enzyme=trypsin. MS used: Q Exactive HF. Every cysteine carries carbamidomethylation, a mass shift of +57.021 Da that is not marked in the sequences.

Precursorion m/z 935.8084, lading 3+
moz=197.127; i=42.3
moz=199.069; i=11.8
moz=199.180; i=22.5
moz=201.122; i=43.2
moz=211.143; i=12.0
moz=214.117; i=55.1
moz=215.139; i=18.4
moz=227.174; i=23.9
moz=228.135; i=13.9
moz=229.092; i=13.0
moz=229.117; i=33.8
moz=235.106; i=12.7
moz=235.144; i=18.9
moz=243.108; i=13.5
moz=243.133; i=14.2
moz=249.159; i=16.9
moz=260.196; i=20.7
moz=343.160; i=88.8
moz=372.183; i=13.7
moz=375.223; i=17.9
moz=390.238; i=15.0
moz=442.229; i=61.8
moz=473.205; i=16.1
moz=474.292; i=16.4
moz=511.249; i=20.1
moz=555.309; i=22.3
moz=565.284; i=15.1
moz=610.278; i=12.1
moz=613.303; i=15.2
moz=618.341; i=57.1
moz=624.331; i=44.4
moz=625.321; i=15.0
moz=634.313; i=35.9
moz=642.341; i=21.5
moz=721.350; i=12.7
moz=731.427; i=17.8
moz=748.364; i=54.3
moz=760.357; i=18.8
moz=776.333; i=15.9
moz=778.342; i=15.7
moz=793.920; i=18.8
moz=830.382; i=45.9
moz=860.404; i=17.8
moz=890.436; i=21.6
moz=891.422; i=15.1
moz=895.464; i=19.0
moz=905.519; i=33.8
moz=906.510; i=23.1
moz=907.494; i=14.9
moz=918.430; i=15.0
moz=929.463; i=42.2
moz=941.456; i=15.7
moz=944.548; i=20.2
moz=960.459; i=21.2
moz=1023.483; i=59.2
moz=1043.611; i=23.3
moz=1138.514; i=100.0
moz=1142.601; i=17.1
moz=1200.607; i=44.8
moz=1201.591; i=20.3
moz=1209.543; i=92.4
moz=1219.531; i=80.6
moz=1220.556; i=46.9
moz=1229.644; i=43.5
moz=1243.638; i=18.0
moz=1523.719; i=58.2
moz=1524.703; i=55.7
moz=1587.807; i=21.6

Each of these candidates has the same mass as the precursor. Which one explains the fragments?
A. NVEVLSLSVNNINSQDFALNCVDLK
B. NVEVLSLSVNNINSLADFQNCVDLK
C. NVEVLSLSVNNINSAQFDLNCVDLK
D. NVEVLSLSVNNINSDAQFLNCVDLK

NVEVLSLSVNNINSLADFQNCVDLK, listed as B.

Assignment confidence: 99%
What each peak is:
214.117: b2
260.196: y2
343.160: b3
375.223: y3
442.229: b4
474.292: y4
555.309: b5
624.331: b6-H2O
625.321: b6-NH3
634.313: y5
642.341: b6
748.364: y6
1023.483: y8
1138.514: y9
1209.543: y10
1523.719: y13